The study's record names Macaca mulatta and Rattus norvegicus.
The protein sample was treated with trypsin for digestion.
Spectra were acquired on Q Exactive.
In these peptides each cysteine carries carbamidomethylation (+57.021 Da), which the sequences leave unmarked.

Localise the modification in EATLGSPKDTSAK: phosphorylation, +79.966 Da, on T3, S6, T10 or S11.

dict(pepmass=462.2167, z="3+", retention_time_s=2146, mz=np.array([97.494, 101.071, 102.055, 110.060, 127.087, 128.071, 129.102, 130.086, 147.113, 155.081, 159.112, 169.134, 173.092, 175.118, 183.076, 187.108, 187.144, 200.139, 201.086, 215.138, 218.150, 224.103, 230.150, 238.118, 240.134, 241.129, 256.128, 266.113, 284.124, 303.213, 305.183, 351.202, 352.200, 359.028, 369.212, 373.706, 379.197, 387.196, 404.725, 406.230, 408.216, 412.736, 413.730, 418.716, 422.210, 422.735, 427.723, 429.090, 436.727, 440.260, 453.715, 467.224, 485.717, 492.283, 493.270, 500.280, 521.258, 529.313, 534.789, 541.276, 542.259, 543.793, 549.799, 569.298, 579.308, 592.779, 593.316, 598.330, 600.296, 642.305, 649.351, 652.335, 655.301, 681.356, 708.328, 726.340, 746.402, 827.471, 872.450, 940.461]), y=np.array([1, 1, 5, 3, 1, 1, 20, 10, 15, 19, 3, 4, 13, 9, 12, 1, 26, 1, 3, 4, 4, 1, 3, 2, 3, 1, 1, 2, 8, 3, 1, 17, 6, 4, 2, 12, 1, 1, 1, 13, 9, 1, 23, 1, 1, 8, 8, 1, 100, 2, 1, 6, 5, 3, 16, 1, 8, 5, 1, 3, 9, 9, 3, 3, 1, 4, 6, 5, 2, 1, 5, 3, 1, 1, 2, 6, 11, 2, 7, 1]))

What is seen for y9^2+ at 485.717 and y10^2+ at 542.259 fits S6 and does not fit T3. Putting the modification on S6 matches y7^2+ at 373.706, y4 at 406.230 and y7 at 746.402; putting it on T10 does not. With the modification on S6 there is a fit to y7^2+ at 373.706, y4 at 406.230 and y7 at 746.402; with it on S11 there is not. The site is S6, and the peptide is written EATLGS[Phospho]PKDTSAK.

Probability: 0.99
Annotation: {"a1": 102.055, "y1-H2O": 129.102, "y1-NH3": 130.086, "y1": 147.113, "a2": 173.092, "b2-H2O": 183.076, "TL-CO internal": 187.144, "y2-H2O": 200.139, "b2": 201.086, "TL internal": 215.138, "y2": 218.150, "b3-H2O": 284.124, "y3": 305.183, "y7^2+": 373.706, "y4": 406.230, "y8-H3PO4^2+": 408.216, "y9-H3PO4^2+": 436.727, "y9^2+": 485.717, "y10-H3PO4^2+": 493.270, "y5": 521.258, "y10^2+": 542.259, "y11-H3PO4^2+": 543.793, "y12-H3PO4^2+": 579.308, "y11^2+": 592.779, "PKDTSA internal": 600.296, "y6": 649.351, "y7": 746.402, "y9-H3PO4": 872.450}